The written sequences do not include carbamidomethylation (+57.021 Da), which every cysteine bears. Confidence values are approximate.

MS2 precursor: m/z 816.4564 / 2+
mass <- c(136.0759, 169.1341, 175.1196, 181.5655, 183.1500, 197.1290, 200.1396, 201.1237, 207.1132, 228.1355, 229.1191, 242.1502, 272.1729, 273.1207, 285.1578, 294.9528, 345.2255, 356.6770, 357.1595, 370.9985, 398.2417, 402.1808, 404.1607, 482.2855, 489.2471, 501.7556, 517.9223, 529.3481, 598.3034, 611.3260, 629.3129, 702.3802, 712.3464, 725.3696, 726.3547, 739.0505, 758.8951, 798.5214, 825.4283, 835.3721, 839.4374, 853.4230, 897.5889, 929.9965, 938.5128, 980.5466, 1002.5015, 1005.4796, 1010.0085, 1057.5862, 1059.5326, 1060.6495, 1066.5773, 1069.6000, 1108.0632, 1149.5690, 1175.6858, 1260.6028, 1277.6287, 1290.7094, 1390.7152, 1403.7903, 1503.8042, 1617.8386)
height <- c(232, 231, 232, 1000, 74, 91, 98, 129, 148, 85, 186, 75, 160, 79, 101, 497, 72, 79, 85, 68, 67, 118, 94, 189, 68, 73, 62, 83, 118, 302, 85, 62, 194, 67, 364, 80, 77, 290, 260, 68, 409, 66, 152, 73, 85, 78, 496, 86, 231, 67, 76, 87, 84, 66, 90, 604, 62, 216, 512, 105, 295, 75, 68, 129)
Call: VELDDYVGLVAK[+42.0106]LR
ID confidence: near certain
Modifications: acetylation on K12
Chemical formula: C74H122N18O23
Theoretical neutral mass: 1630.8930 Da
Matched intensity: 15%
Protein: Fimbrin (SAC6, P32599)
Location: 71-84
Taxon: Saccharomyces cerevisiae
Observed mass: 1630.898 Da
Assignments:
136.0759  imm. Y
175.1196  y1+
201.1237  a2+
229.1191  b2+
529.3481  y4+
798.5214  y7+
897.5889  y8+
1060.6495  y9+
1175.6858  y10+
1290.7094  y11+
1403.7903  y12+

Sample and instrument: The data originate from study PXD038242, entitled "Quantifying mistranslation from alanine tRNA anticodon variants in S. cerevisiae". The analysed material came from Saccharomyces cerevisiae. Recorded for this sample: material: cells; medium: medium lacking leucine and uracil. Cleaved with trypsin. The fragmentation method was HCD, and the measurements were made on Orbitrap Eclipse.